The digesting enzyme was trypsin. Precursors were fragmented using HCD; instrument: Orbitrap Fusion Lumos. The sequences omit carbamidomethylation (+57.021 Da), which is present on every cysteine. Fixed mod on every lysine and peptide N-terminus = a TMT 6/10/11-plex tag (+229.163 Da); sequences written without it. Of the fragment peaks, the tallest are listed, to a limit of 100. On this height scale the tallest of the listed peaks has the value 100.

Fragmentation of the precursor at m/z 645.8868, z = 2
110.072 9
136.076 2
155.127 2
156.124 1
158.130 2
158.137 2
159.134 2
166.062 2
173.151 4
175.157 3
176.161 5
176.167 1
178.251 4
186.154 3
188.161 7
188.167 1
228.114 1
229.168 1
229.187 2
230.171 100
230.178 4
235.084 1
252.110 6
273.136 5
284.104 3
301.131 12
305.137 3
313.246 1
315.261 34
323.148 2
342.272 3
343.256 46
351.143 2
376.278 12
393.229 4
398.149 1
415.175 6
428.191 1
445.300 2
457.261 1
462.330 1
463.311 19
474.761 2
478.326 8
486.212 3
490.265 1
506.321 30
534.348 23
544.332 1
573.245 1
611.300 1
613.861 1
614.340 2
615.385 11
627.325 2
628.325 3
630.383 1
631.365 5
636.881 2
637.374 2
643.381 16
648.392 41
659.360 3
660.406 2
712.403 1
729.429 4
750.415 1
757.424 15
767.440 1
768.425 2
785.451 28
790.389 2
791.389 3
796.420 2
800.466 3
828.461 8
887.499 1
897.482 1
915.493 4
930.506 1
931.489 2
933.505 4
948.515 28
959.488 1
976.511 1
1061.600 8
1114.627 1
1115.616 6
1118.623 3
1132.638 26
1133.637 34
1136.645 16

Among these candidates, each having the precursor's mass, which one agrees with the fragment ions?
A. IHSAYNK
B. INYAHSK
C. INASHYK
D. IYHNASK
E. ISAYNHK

D fits best.

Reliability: 0.99
What each peak is: 110.072 = Imm-H, 136.076 = Imm-Y, 230.171 = whole tag, 252.110 = int(HN), 273.136 = int(YH-CO), 301.131 = int(YH), 315.261 = a1, 323.148 = int(HNA), 343.256 = b1, 376.278 = y1, 393.229 = y5(2+), 415.175 = int(YHN), 445.300 = y2-H2O, 463.311 = y2, 474.761 = y6(2+), 478.326 = a2, 486.212 = int(YHNA), 506.321 = b2, 534.348 = y3, 615.385 = a3, 630.383 = y4-H2O, 631.365 = y4-NH3, 636.881 = prec-H2O(2+), 637.374 = prec-NH3(2+), 643.381 = b3, 648.392 = y4, 729.429 = a4, 757.424 = b4, 767.440 = y5-H2O, 768.425 = y5-NH3, 785.451 = y5, 800.466 = a5, 828.461 = b5, 887.499 = a6, 897.482 = b6-H2O, 915.493 = b6, 930.506 = y6-H2O, 931.489 = y6-NH3, 948.515 = y6